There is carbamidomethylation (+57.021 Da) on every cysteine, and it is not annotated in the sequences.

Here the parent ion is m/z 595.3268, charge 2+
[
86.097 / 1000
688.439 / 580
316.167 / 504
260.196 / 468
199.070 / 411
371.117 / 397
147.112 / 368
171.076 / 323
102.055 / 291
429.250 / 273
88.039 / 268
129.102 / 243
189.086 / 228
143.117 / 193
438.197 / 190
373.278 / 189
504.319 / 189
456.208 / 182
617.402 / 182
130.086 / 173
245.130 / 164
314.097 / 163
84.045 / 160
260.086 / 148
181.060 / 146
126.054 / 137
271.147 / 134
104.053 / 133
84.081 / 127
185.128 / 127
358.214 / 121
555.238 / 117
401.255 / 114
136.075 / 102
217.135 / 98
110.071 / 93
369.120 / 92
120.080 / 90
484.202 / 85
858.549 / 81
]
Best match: ESDGIALMILK - 99%
Modified residues: none; Molecular formula: C52H92N12O17S; Theoretical neutral mass: 1188.6424 Da; Intensity explained: 80%; Bonds covered: 7 of 10; From protein: Negative regulator of genetic competence ClpC/MecB (clpC, A0A0K2GD33); Residues whose order the peaks leave open: E1-D3, G4-I5
Assigned peaks: [(84.045, "imm(E-H2O)"), (84.081, "imm(K-NH3)"), (86.097, "imm(L/I)"), (88.039, "imm(D)"), (102.055, "a_1"), (104.053, "imm(M)"), (129.102, "y_1-H2O"), (130.086, "y_1-NH3"), (147.112, "y_1"), (185.128, "internal IA"), (189.086, "a_2"), (199.070, "b_2-H2O"), (217.135, "internal LM-CO"), (245.130, "internal LM"), (260.086, "internal SDG"), (260.196, "y_2"), (314.097, "b_3-H2O"), (316.167, "internal ALM"), (358.214, "internal LMI"), (371.117, "b_4-H2O"), (373.278, "y_3"), (429.250, "internal IALM"), (484.202, "b_5-H2O"), (504.319, "y_4"), (555.238, "b_6-H2O"), (617.402, "y_5"), (688.439, "y_6"), (858.549, "y_8")]

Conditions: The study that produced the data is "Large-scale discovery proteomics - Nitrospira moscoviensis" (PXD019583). The sample under study is from Nitrospira moscoviensis. Sample conditions: run type: fraction series; strain: M-1; genome: NZ_CP011801.1; material: cells; medium: NOB mineral salts medium with nitrite; setting: membrane bioreactor, steady state; extract: soluble protein fraction, high pH reversed-phase fractionated; fraction: high pH fraction 8. Enzymatic digestion was performed using trypsin. For these measurements the instrument was Q Exactive.